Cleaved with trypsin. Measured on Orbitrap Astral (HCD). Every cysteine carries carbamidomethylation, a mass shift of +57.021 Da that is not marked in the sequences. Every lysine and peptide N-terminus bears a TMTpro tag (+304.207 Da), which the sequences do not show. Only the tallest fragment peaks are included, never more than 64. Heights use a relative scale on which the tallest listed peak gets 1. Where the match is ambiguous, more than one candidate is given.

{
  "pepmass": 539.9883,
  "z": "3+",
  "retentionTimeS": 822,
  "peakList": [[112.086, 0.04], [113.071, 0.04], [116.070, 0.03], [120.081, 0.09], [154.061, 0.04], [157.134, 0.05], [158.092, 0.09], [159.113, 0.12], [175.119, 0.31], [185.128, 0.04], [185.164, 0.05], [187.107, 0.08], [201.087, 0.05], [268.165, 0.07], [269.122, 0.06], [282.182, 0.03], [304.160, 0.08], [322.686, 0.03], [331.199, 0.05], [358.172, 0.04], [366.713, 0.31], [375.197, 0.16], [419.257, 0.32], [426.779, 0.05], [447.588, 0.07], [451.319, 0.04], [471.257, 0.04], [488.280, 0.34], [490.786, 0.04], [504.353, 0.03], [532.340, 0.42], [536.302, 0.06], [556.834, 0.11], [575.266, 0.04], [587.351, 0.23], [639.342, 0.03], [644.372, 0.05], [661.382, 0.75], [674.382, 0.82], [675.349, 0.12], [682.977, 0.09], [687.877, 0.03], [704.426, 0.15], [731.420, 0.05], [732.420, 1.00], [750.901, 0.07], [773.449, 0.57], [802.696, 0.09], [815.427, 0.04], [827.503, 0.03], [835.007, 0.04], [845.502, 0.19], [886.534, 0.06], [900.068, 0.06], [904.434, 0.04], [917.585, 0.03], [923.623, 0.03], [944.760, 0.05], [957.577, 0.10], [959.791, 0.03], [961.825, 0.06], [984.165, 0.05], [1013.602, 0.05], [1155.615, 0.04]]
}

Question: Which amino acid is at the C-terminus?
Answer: R = arginine.

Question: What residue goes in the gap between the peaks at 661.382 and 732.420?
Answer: The difference is 71.038, which corresponds to alanine (A), residue mass 71.037.

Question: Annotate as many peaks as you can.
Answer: 112.086 is immonium R-17; 157.134 is int AI-28; 158.092 is y1-17; 159.113 is int VS-28; 175.119 is y1; 185.128 is int AI; 187.107 is int VS; 201.087 is int EA; 304.160 is y2; 358.172 is y3-17; 375.197 is y3; 419.257 is b1; 471.257 is y4-17; 488.280 is y4; 532.340 is b2; 587.351 is y5; 661.382 is b3; 674.382 is y6; 704.426 is a4; 732.420 is b4; 773.449 is y7; 845.502 is b5; 886.534 is y8; 957.577 is y9; 1013.602 is b7-18

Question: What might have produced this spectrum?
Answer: NLEAIVSVIAER, firm, 99%

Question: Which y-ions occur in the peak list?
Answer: y1, y2, y3, y4, y5, y6, y7, y8 and y9.